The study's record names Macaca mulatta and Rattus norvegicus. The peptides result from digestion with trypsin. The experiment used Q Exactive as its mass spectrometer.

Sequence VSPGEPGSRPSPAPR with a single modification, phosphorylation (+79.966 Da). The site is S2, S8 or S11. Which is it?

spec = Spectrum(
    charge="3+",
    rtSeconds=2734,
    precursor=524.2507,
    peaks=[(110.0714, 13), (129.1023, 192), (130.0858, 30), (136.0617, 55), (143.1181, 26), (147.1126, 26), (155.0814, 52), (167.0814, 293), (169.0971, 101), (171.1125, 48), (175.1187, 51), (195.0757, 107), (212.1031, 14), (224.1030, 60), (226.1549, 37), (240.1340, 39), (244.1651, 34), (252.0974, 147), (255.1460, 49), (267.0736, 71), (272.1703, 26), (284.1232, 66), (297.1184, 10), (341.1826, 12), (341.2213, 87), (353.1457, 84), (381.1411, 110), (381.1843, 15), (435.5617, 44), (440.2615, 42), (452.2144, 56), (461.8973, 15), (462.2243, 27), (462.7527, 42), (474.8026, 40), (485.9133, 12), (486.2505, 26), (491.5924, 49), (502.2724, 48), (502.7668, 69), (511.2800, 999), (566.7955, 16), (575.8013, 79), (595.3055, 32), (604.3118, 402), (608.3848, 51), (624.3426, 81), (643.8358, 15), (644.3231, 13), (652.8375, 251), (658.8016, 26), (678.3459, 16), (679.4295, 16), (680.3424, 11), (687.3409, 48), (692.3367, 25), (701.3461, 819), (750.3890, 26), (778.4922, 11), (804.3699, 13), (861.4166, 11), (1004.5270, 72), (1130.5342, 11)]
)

The signal assigned to y10(2+) at 511.2800, y12(2+) at 604.3118 and y13(2+) at 652.8375 is compatible with S2 and not with S8. The fragment evidence, y10(2+) at 511.2800, y12(2+) at 604.3118 and y13(2+) at 652.8375, agrees with S2 but not with S11. Answer: S2 (VS(+79.97)PGEPGSRPSPAPR).

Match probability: 99%
Peaks accounted for: 155.0814 = internal PG, 169.0971 = b2-H3PO4, 175.1187 = y1, 255.1460 = y2-NH3, 267.0736 = b2, 272.1703 = y2, 284.1232 = internal PGE, 435.5617 = y13(3+), 440.2615 = y4, 452.2144 = b5-H3PO4, 462.7527 = y9(2+), 491.5924 = precursor-H3PO4(3+), 502.2724 = y10-H2O(2+), 502.7668 = y10-NH3(2+), 511.2800 = y10(2+), 566.7955 = y11-H2O(2+), 575.8013 = y11(2+), 595.3055 = y12-H2O(2+), 604.3118 = y12(2+), 624.3426 = y6, 643.8358 = y13-H2O(2+), 644.3231 = y13-NH3(2+), 652.8375 = y13(2+), 1004.5270 = y10-NH3